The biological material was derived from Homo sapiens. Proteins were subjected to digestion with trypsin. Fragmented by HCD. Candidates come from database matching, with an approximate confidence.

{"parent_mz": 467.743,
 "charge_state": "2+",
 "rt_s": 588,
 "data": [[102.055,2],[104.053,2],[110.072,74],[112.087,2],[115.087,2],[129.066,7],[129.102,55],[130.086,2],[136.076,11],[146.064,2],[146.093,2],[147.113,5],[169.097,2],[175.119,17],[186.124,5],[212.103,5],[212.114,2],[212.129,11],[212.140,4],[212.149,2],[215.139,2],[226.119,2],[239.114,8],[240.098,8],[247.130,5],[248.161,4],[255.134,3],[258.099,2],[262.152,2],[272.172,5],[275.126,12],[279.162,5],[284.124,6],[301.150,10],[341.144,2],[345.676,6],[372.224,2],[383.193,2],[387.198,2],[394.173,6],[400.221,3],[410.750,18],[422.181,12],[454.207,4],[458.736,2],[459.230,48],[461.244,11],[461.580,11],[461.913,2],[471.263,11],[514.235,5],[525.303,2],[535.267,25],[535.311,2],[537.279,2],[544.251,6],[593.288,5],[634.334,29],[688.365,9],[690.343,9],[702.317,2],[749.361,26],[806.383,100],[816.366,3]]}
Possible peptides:
* KGDVLC(+57.02)SR - very high, 99%
Mods: carbamidomethylation on C6; Molecular formula: C37H67N13O13S; Share of listed intensity explained: 45%; Backbone bonds with an ion: 7 of 7; Organism: Homo sapiens; Observed mass: 933.471 Da
Assignments:
175.119 → y1
262.152 → y2
422.181 → y3
535.267 → y4
634.334 → y5
749.361 → y6
806.383 → y7
186.124 → b2
301.150 → b3
400.221 → b4
169.097 → b2-NH3
284.124 → b3-NH3
383.193 → b4-NH3
372.224 → a4
458.736 → p-H2O++
459.230 → p-NH3++
112.087 → imm R-NH3